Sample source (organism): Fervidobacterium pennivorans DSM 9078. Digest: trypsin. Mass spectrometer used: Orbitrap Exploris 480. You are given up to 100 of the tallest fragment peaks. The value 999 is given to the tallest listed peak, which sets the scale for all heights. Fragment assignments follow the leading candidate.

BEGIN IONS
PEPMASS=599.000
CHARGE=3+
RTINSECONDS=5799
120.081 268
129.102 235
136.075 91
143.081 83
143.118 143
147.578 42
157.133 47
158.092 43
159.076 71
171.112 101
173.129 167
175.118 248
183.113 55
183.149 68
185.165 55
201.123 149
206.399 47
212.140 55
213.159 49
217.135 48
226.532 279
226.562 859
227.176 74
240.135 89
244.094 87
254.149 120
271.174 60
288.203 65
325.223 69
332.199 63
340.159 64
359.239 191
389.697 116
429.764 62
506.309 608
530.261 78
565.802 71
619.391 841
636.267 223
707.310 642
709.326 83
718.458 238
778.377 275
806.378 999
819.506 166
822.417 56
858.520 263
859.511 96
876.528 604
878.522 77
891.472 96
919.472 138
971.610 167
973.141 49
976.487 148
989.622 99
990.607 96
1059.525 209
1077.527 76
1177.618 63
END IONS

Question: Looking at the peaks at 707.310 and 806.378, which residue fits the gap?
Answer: The residue mass of valine (V) is 99.068, which matches the gap of 99.068.

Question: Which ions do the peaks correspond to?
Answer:
y1 175.118
y2 288.203
y3 359.239
y4 506.309
y5 619.391
y6 718.458
y7 819.506
y8 876.528
y9 989.622
b5 636.267
b6 707.310
b7 806.378
b8 919.472
b9 976.487
b10 1077.527
y1-NH3 158.092
y2-NH3 271.174
y8-H2O 858.520
y8-NH3 859.511
y8-H2O(2+) 429.764
y9-H2O 971.610
b10-H2O 1059.525
b10-H2O(2+) 530.261
a7 778.377
a8 891.472
AV-CO internal 143.118
GT internal 159.076
AV internal 171.112
TV-CO internal 173.129
TV-H2O internal 183.113
VL-CO internal 185.165
TV internal 201.123
VL internal 213.159
LFA internal 332.199
imm. F 120.081
imm. Y 136.075

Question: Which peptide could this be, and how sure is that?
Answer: SNRYDAVLGTVLFALR (prob. 99%)

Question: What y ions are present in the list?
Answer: y1, y2, y3, y4, y5, y6, y7, y8 and y9.